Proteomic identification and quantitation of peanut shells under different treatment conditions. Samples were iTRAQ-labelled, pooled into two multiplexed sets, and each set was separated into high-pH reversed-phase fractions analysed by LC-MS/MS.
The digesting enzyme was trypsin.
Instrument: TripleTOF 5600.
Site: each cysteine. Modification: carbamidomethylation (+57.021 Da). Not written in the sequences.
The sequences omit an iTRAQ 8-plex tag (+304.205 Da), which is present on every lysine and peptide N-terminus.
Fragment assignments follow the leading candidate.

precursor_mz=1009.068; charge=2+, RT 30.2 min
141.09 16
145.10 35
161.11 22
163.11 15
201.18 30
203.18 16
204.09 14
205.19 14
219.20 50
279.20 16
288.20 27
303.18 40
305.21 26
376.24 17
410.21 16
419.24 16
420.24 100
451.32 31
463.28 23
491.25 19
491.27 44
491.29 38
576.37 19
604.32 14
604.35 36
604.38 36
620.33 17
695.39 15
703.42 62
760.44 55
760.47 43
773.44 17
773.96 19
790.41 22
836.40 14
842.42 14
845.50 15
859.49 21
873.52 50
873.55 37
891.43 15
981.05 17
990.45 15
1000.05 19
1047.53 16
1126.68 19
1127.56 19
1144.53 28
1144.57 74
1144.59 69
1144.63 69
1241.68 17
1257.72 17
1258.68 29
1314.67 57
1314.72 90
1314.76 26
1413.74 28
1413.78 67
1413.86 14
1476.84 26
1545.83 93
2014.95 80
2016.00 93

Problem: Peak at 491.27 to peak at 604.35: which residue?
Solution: Gap of 113.08 observed, consistent with residue mass 113.08 for leucine or isoleucine (L/I).

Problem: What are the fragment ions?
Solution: 303.18 = y2 | 790.41 = y7 | 891.43 = y8 | 1047.53 = y10 | 1144.59 = y11 | 1314.72 = y13 | 1413.78 = y14 | 420.24 = b1 | 491.27 = b2 | 604.35 = b3 | 703.42 = b4 | 760.44 = b5 | 873.52 = b6 | 1126.68 = b9 | 1127.56 = y11-NH3 | 620.33 = y12-H2O(2+) | 463.28 = a2 | 576.37 = a3 | 1000.05 = parent-H2O(2+) | 305.21 = intact tag

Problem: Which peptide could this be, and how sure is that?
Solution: DAIVGLPGVTGLSTEQR [confident, 99%]

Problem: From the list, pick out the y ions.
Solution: y2, y7, y8, y10, y11, y13 and y14.

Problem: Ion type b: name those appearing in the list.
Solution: b1, b2, b3, b4, b5, b6 and b9.